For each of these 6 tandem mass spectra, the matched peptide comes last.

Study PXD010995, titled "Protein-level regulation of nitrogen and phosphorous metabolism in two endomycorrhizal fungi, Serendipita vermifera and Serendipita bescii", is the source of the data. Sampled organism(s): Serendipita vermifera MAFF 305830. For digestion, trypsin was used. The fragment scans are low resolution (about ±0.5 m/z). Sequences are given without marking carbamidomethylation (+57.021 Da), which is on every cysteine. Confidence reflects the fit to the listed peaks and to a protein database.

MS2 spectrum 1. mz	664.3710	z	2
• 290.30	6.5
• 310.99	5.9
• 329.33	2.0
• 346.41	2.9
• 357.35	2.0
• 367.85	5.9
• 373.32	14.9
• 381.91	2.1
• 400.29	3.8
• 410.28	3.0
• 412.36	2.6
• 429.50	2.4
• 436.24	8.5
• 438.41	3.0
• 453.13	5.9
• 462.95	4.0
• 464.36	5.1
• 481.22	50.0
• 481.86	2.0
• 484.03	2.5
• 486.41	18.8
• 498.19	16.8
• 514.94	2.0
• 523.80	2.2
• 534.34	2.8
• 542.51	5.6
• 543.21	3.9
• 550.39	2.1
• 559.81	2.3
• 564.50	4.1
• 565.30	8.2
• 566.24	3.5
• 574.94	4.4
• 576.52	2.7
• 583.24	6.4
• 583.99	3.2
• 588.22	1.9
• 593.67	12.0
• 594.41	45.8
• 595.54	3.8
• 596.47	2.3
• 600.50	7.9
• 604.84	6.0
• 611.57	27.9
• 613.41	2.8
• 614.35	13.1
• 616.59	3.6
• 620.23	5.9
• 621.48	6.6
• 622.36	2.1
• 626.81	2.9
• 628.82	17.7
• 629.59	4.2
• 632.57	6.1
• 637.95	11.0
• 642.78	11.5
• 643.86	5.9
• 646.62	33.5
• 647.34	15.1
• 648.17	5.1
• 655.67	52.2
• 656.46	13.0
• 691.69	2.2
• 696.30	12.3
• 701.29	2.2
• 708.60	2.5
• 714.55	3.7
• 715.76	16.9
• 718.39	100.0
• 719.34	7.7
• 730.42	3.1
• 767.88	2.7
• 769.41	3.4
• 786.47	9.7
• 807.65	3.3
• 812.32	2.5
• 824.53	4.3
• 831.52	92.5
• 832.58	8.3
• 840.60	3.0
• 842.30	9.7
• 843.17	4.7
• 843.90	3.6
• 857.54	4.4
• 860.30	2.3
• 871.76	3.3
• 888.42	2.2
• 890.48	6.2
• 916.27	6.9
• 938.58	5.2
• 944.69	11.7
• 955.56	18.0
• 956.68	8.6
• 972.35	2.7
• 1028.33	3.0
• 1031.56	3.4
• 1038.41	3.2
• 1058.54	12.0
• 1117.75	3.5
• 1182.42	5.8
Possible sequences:
- VASAAAAATQLPTR [0.99]
Fragment matches: b4 329.33 | y3 373.32 | b5 400.29 | y4 486.41 | b8 613.41 | y5 614.35 | parent-H2O++ 655.67 | b9-H2O 696.30 | b9 714.55 | y7-NH3 769.41 | y7 786.47 | b10-H2O 824.53 | b10 842.30 | b10 iso1 843.17 | y8 857.54 | b11-NH3 938.58 | b11 955.56 | b11 iso1 956.68

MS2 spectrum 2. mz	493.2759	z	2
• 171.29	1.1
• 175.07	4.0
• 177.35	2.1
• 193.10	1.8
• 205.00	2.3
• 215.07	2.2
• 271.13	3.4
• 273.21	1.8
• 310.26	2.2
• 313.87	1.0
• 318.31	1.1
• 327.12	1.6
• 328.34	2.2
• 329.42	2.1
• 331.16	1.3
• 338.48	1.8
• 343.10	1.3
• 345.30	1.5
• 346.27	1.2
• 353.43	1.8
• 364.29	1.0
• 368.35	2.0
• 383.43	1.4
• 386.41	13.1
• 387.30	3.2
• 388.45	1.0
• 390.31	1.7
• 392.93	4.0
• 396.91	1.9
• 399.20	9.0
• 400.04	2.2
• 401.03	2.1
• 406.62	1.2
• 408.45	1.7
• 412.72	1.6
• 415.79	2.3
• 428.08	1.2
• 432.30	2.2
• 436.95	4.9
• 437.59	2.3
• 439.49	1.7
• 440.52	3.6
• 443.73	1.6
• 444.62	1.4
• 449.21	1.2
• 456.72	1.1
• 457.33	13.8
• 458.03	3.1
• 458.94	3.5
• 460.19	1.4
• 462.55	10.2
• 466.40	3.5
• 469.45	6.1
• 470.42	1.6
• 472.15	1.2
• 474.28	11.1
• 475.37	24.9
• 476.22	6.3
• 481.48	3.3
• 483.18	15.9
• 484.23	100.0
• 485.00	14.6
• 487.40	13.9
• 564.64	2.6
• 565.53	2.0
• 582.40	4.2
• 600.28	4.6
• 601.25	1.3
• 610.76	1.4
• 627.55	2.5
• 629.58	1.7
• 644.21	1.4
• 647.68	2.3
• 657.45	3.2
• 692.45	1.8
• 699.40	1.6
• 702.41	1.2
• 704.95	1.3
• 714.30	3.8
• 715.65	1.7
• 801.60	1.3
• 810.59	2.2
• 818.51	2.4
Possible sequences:
- LGTGGLTGPGR [0.99]
Fragment matches: y1 175.07 | y4 or b5 386.41 | y9-H2O++ 399.20 | y5-H2O 469.45 | y5-H2O iso1 470.42 | b6-H2O 481.48 | parent-H2O++ 484.23 | y5 487.40

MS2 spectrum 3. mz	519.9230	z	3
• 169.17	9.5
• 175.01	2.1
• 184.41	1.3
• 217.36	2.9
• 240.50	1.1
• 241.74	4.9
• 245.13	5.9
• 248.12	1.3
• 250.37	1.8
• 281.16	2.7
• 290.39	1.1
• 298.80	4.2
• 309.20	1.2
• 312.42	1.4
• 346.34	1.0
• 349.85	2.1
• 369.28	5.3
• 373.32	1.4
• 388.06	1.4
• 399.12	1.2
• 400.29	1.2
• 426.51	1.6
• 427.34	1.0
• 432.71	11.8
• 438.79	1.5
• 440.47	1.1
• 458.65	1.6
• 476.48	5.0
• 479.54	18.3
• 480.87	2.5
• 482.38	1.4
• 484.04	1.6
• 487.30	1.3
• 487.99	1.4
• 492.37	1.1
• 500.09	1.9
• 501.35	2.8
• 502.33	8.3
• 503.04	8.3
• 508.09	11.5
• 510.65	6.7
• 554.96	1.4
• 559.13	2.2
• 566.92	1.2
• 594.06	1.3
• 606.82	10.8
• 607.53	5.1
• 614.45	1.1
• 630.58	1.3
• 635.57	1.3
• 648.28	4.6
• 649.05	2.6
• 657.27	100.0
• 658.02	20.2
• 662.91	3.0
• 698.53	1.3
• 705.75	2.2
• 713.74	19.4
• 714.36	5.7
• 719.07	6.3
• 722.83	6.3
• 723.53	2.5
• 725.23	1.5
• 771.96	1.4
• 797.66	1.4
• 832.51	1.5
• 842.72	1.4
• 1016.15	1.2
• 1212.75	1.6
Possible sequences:
- LMTGDGWVTDLGHR [0.99]
Fragment matches: y1 175.01 | y4++ 241.74 | b2 245.13 | y6++ 349.85 | y3 369.28 | y12-H2O+++ 432.71 | y11++ 606.82 | y12-H2O++ 648.28 | y12++ 657.27 | y13-H2O++ 713.74 | y13++ 722.83

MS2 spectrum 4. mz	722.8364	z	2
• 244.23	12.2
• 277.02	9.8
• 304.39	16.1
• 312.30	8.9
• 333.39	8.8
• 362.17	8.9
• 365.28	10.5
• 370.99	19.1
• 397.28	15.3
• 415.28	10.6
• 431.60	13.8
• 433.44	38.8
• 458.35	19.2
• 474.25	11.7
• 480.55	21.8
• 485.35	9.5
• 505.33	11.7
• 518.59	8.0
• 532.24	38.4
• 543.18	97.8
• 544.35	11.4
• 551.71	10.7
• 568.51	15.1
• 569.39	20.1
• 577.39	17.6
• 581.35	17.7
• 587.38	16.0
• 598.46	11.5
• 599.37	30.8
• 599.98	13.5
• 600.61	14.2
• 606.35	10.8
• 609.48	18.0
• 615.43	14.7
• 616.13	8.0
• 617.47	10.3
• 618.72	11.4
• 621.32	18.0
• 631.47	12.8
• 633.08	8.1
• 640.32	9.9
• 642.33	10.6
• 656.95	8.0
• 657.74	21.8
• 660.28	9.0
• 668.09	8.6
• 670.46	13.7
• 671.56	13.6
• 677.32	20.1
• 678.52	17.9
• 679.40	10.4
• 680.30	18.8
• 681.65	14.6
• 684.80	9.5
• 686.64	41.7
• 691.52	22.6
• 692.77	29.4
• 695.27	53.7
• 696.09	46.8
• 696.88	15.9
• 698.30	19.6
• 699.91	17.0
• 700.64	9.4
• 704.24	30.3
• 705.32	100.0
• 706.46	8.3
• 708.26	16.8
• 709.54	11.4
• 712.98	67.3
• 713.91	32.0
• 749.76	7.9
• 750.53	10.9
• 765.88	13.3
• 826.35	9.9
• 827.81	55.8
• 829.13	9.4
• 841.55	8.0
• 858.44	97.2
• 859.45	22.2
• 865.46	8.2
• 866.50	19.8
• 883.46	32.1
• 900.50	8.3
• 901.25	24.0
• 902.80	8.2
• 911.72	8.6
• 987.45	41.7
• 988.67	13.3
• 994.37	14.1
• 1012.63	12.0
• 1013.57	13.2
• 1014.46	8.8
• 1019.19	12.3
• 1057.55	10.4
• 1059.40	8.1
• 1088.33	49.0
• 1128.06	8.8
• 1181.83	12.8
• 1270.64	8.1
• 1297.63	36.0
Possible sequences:
- LDQTEYYVEER [0.99]
Fragment matches: y3 433.44 | b4 458.35 | y4 532.24 | b5 587.38 | y5 695.27 | y6-NH3 841.55 | y6 858.44 | y6 iso1 859.45 | y7 987.45 | b8-H2O 994.37 | b8 1012.63 | y8 1088.33 | b10 1270.64

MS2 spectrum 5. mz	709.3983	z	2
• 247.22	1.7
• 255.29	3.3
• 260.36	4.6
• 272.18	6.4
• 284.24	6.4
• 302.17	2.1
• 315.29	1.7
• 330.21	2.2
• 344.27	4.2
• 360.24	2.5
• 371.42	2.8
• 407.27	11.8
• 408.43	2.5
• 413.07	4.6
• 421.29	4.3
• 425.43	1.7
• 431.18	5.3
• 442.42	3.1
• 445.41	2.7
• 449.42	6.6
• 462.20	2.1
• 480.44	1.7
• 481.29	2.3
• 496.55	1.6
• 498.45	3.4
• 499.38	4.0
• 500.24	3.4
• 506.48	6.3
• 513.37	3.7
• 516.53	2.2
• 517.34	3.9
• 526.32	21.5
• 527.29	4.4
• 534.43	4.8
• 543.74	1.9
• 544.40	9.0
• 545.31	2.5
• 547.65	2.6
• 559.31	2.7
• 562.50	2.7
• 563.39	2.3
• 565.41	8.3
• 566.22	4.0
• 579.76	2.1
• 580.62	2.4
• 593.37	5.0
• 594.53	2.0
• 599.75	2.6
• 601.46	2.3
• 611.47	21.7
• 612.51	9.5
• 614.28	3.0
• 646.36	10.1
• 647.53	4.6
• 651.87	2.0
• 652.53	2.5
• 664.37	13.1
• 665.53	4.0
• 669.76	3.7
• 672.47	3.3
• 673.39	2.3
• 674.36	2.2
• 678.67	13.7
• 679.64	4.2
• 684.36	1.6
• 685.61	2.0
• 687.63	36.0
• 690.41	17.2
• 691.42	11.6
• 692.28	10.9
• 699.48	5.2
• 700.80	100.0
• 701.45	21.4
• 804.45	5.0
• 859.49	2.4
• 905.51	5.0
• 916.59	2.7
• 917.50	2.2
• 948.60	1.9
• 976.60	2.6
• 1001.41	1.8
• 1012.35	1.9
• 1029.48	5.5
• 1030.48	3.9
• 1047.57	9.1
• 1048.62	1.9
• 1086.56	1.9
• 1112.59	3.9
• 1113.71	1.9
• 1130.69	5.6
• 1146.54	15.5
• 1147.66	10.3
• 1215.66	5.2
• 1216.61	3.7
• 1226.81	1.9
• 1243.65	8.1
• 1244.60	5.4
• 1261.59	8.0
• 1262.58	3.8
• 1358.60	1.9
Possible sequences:
- RDVAATSGTGLTIR [0.99]
Fragment matches: b2 272.18 | b4 442.42 | b5 513.37 | y5 559.31 | b6 614.28 | y7-H2O 699.48 | parent-H2O++ 700.80 | b7 701.45 | y8 804.45 | b9 859.49 | y9 905.51 | b10 916.59 | y10 976.60 | y11 1047.57 | y11 iso1 1048.62 | b12-H2O 1112.59 | b12-H2O iso1 1113.71 | b12 1130.69 | y12 1146.54 | y12 iso1 1147.66 | b13 1243.65 | y13 1261.59 | y13 iso1 1262.58

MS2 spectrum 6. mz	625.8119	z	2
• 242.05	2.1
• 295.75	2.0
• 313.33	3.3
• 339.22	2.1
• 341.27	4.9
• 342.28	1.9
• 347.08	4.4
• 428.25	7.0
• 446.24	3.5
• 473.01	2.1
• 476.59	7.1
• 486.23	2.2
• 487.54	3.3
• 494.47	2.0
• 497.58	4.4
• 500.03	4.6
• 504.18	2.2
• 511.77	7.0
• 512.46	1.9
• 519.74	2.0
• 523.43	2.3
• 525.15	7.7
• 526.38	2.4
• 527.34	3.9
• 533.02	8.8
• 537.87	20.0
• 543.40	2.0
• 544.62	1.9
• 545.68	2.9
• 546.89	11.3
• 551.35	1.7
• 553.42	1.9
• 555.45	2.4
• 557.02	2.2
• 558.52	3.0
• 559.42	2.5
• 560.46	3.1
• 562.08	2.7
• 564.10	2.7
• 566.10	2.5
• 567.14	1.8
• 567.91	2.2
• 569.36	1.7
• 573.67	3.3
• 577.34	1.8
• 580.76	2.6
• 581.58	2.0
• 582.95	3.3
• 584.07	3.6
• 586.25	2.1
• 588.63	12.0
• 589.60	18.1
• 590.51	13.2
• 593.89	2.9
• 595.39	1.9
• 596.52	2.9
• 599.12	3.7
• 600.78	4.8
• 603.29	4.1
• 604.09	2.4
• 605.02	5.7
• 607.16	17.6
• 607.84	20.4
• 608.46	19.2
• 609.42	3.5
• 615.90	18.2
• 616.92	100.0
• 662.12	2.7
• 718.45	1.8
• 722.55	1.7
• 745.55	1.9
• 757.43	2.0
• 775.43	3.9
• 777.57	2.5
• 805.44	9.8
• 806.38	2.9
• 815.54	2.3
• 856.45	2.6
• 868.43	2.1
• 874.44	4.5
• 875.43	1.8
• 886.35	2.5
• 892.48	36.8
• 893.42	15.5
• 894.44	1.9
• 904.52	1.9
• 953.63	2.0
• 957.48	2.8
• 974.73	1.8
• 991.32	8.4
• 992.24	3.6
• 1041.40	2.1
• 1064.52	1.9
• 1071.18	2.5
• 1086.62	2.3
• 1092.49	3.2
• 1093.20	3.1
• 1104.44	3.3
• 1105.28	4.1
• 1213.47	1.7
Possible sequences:
- SATVSSEIEAEK [0.99]
Fragment matches: b4-H2O 341.27 | b5-H2O 428.25 | b5 446.24 | b6 533.02 | y10-H2O++ 537.87 | y10++ 546.89 | y5 589.60 | parent-H2O++ 616.92 | b8 775.43 | y7 805.44 | y7 iso1 806.38 | y8-H2O 874.44 | b9-H2O 886.35 | y8 892.48 | y8 iso1 893.42 | b10-H2O 957.48 | y9 991.32 | y9 iso1 992.24 | b11-H2O 1086.62 | y10 1092.49 | b11 1104.44